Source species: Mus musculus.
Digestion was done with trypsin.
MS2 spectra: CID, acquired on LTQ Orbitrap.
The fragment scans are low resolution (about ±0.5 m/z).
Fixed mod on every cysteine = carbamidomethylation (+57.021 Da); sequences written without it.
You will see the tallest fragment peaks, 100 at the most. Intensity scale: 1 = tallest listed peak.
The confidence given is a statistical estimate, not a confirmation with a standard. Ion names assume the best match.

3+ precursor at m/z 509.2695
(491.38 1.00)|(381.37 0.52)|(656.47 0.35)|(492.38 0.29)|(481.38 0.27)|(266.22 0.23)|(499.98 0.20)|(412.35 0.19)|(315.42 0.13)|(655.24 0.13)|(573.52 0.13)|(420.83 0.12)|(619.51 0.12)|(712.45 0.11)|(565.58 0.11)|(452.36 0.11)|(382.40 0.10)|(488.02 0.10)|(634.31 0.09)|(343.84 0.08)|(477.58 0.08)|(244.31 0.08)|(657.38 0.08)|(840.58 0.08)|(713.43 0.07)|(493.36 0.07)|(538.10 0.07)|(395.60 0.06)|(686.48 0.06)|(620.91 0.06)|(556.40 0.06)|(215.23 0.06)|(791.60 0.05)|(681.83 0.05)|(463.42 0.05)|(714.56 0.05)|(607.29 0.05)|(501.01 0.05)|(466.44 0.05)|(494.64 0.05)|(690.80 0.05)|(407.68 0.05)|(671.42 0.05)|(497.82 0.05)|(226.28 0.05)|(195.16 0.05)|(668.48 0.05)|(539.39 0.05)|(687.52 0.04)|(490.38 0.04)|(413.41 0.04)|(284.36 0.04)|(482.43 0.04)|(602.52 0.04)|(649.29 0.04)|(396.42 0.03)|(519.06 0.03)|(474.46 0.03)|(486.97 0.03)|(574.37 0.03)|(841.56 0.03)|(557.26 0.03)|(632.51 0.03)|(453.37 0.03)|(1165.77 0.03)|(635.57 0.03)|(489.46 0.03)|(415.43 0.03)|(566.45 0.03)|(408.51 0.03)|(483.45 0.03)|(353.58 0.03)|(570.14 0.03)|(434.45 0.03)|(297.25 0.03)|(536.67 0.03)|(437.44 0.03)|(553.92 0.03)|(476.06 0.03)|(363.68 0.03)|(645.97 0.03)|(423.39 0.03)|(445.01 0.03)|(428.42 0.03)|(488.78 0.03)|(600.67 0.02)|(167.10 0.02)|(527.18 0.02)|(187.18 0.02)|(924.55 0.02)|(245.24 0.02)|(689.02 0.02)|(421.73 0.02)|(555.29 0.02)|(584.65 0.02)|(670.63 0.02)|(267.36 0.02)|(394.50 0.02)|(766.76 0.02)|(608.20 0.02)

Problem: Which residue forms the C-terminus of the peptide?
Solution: K = lysine.

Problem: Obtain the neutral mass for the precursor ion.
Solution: Using (m/z − 1.00728) × 3, the mass is 1524.787 Da.

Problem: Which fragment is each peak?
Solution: 452.36 = y4; 565.58 = y5; 712.45 = y6; 840.58 = y7; 420.83 = y7^2; 477.58 = y8^2; 620.91 = y11^2; 656.47 = y12^2; 215.23 = b2; 415.43 = b4; 573.52 = b6; 686.48 = b7; 343.84 = b7^2; 481.38 = b9^2; 619.51 = b11^2; 655.24 = b12^2; 453.37 = y4 13C; 566.45 = y5 13C; 574.37 = b6 13C; 841.56 = y7 13C

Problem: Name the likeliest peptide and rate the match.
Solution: TLAESALQM(ox)LYAAK
Match probability: 99%
Alternatives: none found

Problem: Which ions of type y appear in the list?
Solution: y4, y5, y6, y7, y8, y11 and y12.

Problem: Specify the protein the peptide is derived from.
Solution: Talin-2 (Tln2, Q71LX4), residues 1770 to 1783.

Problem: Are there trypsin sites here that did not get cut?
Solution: Missed cleavages: none.

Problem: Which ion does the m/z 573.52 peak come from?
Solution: Assignment for m/z 573.52: b6, i.e. the first 6 residues (TLAESA), charge 1+.